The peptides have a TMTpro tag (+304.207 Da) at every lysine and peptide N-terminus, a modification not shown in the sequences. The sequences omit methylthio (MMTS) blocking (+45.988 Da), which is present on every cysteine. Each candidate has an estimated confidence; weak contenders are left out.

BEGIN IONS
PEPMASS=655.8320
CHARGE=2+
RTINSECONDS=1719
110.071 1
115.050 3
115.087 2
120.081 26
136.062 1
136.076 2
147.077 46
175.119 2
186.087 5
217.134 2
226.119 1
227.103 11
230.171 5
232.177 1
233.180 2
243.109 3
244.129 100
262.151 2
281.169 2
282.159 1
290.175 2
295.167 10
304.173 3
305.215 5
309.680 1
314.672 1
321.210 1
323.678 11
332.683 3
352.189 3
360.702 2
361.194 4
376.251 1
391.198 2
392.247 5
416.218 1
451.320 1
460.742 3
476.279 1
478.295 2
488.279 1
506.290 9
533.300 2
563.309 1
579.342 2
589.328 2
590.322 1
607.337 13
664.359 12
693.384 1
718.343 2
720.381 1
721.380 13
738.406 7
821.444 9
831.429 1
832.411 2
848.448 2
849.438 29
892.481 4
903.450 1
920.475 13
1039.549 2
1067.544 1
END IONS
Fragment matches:
115.050	internal GG
120.081	immonium F
147.077	y(1)
186.087	internal GQ
226.119	y(2)-H2O
227.103	y(2)-NH3
243.109	internal GGQ
244.129	y(2)
305.215	tag ion
391.198	y(3)
392.247	b(1)
478.295	a(2)
488.279	b(2)-H2O
506.290	b(2)
579.342	a(3)
589.328	b(3)-H2O
607.337	b(3)
664.359	b(4)
693.384	a(5)
721.380	b(5)
821.444	a(6)
831.429	b(6)-H2O
832.411	b(6)-NH3
849.438	b(6)
892.481	a(7)
903.450	b(7)-NH3
920.475	b(7)
1039.549	a(8)
1067.544	b(8)
Hits:
#1 SNTGGQAFPQ, 99%
Chemical formula: C50[13C]7H88N14[15N]2O19; Theoretical neutral mass: 1309.6587 Da; Protein: Elongation factor 2 (EEF2, P13639); Organism: Homo sapiens; Measured neutral mass: 1309.649 Da; Order taken from the database: none

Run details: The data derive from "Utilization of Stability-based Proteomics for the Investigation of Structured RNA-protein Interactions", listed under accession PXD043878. This one is from Homo sapiens. LNCaP nuclear lysates treated with RNA ligands; SPROX, TPP or triple helix pulldown; iFASP digestion, TMT 16-plex labelling, offline C18 cleanup; LC-MS/MS on Orbitrap Exploris 480. Experimental condition: strain: LNCaP; material: nuclear lysate. enzyme=trypsin. Fragmentation: HCD; instrument: Orbitrap Exploris 480.